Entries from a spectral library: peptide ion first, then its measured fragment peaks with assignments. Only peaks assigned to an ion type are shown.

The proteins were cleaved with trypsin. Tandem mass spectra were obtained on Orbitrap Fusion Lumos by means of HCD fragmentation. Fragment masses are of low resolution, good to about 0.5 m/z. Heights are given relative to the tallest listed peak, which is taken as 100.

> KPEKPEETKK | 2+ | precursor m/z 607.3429
(226.1;16) [b2]
(275.2;20) [y2]
(355.2;20) [b3]
(430.3;15) [y7++]
(483.3;17) [b4]
(505.2;14) [y4]
(534.5;62) [b9++ or y9-H2O++]
(543.5;100) [y9++]
(562.3;11) [b5-H2O]
(598.6;92) [prec-H2O++]
(731.4;43) [y6]
(732.3;19) [y6 M+1]
(820.5;10) [b7-H2O]
(859.6;36) [y7]
(860.5;13) [y7 M+1]
(939.5;15) [b8]
(988.7;20) [y8]
(989.8;11) [y8 M+1]
(1067.7;15) [b9]
(1085.6;59) [y9]
(1086.6;21) [y9 M+1]
Estimated confidence: 0.99

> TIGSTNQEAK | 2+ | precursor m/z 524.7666
(187.1;67) [a2]
(215.2;12) [b2]
(474.4;2) [y9++]
(475.5;2) [y4]
(515.5;10) [prec-H2O++]
(589.4;3) [y5]
(690.4;4) [y6]
(691.4;1) [y6 M+1]
(777.4;6) [y7]
(778.4;2) [y7 M+1]
(816.4;5) [y8-H2O]
(817.5;6) [y8-NH3]
(834.4;100) [y8]
(835.5;53) [y8 M+1]
Estimated confidence: 0.99

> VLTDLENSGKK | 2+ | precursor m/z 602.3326
(185.1;42) [a2]
(213.1;18) [b2]
(332.2;3) [y3]
(388.4;5) [y7++]
(402.3;3) [y4-NH3]
(411.4;3) [b4-H2O]
(419.3;4) [y4]
(429.3;4) [b4]
(496.5;28) [y9++]
(516.4;3) [y5-NH3]
(533.3;8) [y5]
(542.3;4) [b5]
(544.0;12) [y10-H2O++]
(553.0;19) [y10++]
(593.5;25) [prec-H2O++]
(662.3;14) [y6]
(663.3;4) [y6 M+1]
(775.5;19) [y7]
(776.5;7) [y7 M+1]
(890.5;27) [y8]
(891.5;10) [y8 M+1]
(973.5;6) [y9-H2O]
(991.6;100) [y9]
(992.6;39) [y9 M+1]
(1104.6;10) [y10]
(1105.6;5) [y10 M+1]
Estimated confidence: 0.99

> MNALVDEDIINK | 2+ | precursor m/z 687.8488
(243.1;28) [y2-H2O]
(246.1;80) [b2]
(261.2;37) [y2]
(299.2;22) [b3-H2O]
(300.1;28) [b3-NH3]
(317.1;100) [b3]
(357.2;28) [y3-NH3 or y6-H2O++]
(374.2;37) [y3]
(402.3;22) [a4]
(512.3;21) [b5-NH3]
(626.3;21) [b6-H2O]
(644.4;22) [b6]
(731.4;23) [y6]
(846.5;63) [y7]
(945.6;94) [y8]
(946.6;31) [y8 M+1]
(1058.6;34) [y9]
(1059.6;25) [y9 M+1]
(1129.6;36) [y10]
(1130.7;23) [y10 M+1]
Estimated confidence: 0.99